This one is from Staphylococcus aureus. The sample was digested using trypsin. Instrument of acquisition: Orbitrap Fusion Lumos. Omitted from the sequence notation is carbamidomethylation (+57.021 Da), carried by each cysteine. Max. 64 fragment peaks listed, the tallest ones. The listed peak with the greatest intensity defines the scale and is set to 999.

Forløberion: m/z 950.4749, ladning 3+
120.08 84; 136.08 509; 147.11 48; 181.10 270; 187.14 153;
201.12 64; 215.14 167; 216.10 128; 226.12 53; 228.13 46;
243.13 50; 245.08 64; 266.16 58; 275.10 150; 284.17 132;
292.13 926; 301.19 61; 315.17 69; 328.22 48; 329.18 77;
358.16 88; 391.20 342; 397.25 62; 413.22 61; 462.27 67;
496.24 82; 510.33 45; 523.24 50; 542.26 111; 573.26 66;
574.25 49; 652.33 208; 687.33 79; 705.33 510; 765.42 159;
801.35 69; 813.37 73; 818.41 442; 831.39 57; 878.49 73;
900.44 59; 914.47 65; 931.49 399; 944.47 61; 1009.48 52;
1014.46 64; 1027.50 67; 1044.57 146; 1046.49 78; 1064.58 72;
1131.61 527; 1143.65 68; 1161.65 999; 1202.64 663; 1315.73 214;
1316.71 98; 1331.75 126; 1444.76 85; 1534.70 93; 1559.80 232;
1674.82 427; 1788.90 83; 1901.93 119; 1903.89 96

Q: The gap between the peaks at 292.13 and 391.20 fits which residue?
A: The interval measures 99.07 and matches valine (V), residue mass 99.07.

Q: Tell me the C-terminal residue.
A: K, that is, lysine.

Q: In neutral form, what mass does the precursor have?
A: Neutral mass = 3 × (m/z − 1.00728) = 2848.403 Da.

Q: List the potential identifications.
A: YQVVSGAIEDLDDELASLLIYEEHK - 0.99

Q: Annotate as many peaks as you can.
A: 147.11 [y1], 284.17 [y2], 413.22 [y3], 542.26 [y4], 705.33 [y5], 818.41 [y6], 931.49 [y7], 1044.57 [y8], 1131.61 [y9], 1202.64 [y10], 1315.73 [y11], 1444.76 [y12], 1559.80 [y13], 1674.82 [y14], 292.13 [b2], 391.20 [b3], 1534.70 [b14], 914.47 [y7-NH3], 275.10 [b2-NH3], 944.47 [precursor-H2O 3+], 201.12 [internal-SL], 215.14 [internal-IE-CO], 216.10 [internal-SGA], 228.13 [internal-QV], 243.13 [internal-IE], 245.08 [internal-ED], 315.17 [internal-VSGA], 329.18 [internal-SGAI], 358.16 [internal-IED], 136.08 [immonium Y]

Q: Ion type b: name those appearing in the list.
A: b2, b3 and b14.

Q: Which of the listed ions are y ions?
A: y1, y2, y3, y4, y5, y6, y7, y8, y9, y10, y11, y12, y13 and y14.